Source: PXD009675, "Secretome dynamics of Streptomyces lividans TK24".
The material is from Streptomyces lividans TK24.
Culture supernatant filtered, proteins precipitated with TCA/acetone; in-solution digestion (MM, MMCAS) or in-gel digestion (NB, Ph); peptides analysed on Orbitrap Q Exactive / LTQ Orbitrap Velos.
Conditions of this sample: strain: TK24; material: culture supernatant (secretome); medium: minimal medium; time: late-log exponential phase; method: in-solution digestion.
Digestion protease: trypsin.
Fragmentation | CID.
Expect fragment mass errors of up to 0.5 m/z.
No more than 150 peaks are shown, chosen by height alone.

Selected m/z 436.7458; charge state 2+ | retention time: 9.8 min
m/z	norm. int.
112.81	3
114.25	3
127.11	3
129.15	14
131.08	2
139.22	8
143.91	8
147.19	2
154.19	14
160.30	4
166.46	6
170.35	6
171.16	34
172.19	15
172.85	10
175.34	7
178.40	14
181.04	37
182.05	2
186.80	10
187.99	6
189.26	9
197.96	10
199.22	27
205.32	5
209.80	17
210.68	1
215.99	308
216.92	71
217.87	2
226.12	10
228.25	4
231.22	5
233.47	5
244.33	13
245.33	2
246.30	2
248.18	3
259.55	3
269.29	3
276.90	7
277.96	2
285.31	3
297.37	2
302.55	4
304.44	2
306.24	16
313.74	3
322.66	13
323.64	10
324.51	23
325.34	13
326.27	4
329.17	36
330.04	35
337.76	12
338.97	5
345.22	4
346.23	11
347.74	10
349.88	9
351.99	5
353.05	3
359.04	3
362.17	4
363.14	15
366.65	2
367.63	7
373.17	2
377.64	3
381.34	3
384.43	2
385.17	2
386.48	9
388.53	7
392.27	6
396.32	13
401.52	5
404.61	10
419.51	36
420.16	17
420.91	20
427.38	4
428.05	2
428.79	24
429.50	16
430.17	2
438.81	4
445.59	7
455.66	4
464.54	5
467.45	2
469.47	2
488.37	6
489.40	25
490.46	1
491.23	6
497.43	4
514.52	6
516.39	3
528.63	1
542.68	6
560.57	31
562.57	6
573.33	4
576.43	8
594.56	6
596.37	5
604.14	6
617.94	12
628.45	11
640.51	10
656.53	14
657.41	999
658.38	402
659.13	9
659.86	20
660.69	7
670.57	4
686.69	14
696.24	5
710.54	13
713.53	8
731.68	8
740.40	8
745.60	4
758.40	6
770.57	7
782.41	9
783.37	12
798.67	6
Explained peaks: 489.40 = y4 | 560.57 = y5 | 657.41 = y6 | 329.17 = y6 2+ | 215.99 = b2 | 199.22 = b2-NH3 | 490.46 = y4 13C | 658.38 = y6 13C
Proposed peptides:
  TNPATQIK [90%]
Modifications: none; Chemical formula: C37H65N11O13; Error: +0.8 ppm; Bond coverage: 3 of 7; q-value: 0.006; Measured neutral mass: 871.477 Da; Residues whose order the peaks leave open: T1-N2, T5-K8